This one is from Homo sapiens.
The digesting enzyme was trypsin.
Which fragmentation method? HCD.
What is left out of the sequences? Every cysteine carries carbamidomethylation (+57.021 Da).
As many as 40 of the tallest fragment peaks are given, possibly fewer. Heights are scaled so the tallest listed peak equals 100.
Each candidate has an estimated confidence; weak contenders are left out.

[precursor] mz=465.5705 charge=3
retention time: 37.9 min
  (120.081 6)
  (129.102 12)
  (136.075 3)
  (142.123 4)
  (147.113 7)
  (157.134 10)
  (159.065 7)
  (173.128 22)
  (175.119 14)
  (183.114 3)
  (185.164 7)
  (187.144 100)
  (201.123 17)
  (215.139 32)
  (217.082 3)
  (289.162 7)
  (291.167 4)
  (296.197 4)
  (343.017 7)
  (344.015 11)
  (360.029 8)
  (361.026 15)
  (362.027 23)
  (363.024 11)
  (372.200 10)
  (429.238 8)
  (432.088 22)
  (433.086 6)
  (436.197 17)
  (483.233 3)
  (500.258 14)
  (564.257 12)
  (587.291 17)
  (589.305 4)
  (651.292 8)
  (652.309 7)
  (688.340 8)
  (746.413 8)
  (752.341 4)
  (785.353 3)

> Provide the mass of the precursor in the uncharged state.
Result 1393.690 Da; calc: (m/z − 1.00728) × 3.

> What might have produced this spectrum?
TIISLDTSQM[Oxidation]NR - 99%

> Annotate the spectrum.
a2 = 187.14 | b2 = 215.14 | y3 = 436.20 | y5-CH4SO = 587.29 | y4-CH4SO = 500.26 | y1 = 175.12 | y4 = 564.26 | y3-CH4SO = 372.20 | y5 = 651.29 | internal ISLD = 429.24 | y6-CH4SO = 688.34 | y2 = 289.16 | y6 = 752.34

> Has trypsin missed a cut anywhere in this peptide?
Missed cleavages: none.

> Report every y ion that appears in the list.
y1, y2, y3, y4, y5 and y6.